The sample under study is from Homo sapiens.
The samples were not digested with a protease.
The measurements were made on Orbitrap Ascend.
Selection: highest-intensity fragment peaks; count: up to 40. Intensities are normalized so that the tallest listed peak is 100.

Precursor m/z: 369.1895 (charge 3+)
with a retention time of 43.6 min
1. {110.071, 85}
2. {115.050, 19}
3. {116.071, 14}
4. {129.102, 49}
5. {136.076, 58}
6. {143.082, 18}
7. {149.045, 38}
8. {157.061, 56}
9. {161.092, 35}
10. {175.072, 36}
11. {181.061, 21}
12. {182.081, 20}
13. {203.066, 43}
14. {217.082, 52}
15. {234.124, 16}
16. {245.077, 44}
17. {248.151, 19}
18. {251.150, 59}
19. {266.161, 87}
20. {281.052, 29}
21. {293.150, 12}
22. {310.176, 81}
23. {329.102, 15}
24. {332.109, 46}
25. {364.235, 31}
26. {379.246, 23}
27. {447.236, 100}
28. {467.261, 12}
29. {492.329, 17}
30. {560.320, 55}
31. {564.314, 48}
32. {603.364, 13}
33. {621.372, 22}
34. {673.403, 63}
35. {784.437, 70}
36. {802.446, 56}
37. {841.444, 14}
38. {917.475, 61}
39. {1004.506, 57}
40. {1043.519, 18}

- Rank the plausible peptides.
  1) TSDELLHKY (0.99)

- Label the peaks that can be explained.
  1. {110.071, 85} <imm H>
2. {115.050, 19} <n/a>
3. {116.071, 14} <n/a>
4. {129.102, 49} <n/a>
5. {136.076, 58} <imm Y>
6. {143.082, 18} <n/a>
7. {149.045, 38} <n/a>
8. {157.061, 56} <n/a>
9. {161.092, 35} <a2>
10. {175.072, 36} <int. SD-28>
11. {181.061, 21} <n/a>
12. {182.081, 20} <y1>
13. {203.066, 43} <int. SD>
14. {217.082, 52} <int. DE-28>
15. {234.124, 16} <n/a>
16. {245.077, 44} <int. DE>
17. {248.151, 19} <n/a>
18. {251.150, 59} <int. LH>
19. {266.161, 87} <int. HK>
20. {281.052, 29} <n/a>
21. {293.150, 12} <y2-17>
22. {310.176, 81} <y2>
23. {329.102, 15} <n/a>
24. {332.109, 46} <int. SDE>
25. {364.235, 31} <int. LLH>
26. {379.246, 23} <int. LHK>
27. {447.236, 100} <y3>
28. {467.261, 12} <n/a>
29. {492.329, 17} <int. LLHK>
30. {560.320, 55} <y4>
31. {564.314, 48} <n/a>
32. {603.364, 13} <n/a>
33. {621.372, 22} <n/a>
34. {673.403, 63} <y5>
35. {784.437, 70} <y6-18>
36. {802.446, 56} <y6>
37. {841.444, 14} <n/a>
38. {917.475, 61} <y7>
39. {1004.506, 57} <y8>
40. {1043.519, 18} <n/a>

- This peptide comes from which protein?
  Prickle-like protein 2 (PRICKLE2, Q7Z3G6), residues 805 to 813.